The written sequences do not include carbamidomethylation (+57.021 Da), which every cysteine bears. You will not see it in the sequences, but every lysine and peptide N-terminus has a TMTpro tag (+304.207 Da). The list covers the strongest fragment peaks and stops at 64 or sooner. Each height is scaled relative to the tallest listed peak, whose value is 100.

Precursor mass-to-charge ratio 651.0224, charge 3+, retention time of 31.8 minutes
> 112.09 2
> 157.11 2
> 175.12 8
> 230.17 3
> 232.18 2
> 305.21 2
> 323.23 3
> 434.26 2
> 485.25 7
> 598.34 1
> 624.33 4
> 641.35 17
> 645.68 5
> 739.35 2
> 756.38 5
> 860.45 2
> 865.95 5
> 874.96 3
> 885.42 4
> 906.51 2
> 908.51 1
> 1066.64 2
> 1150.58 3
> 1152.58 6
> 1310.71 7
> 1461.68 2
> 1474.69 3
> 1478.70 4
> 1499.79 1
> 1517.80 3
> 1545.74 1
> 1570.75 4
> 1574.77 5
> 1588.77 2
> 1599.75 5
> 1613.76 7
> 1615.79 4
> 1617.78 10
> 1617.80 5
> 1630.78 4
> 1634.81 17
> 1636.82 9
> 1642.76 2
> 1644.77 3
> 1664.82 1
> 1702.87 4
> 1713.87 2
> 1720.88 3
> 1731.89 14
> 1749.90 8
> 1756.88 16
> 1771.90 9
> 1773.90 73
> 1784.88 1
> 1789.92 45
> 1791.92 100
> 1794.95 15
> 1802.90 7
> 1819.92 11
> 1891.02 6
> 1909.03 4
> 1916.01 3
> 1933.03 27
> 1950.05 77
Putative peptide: EKAEEDRYFR (0.90)
PTMs: only the fixed ones
Explained intensity: 11%
Backbone bonds with an ion: 6 of 9
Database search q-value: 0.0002
Neutral mass: 1950.045 Da
Residues whose order the peaks leave open: K2-E4, Y8-F9
Interpreted peaks: imm. R-NH3 (112.09), y1-H2O (157.11), y1 (175.12), cleaved tag (305.21), b1 (434.26), y3 (485.25), b5++ (598.34), y4-NH3 (624.33), y4 (641.35), y5-NH3 (739.35), y5 (756.38), y6 (885.42), b4 (1066.64), b6 (1310.71), y9-H2O (1499.79), y9 (1517.80)

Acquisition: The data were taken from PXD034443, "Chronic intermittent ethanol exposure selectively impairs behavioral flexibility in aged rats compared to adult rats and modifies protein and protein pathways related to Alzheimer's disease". Species: Rattus norvegicus. The sample: material: hippocampus; time: aged (70 weeks old at start); tmt mix: ethanol gavage and water gavage rats; fraction: 21. Peptides were generated by digestion with trypsin. Instrument used: Q Exactive HF.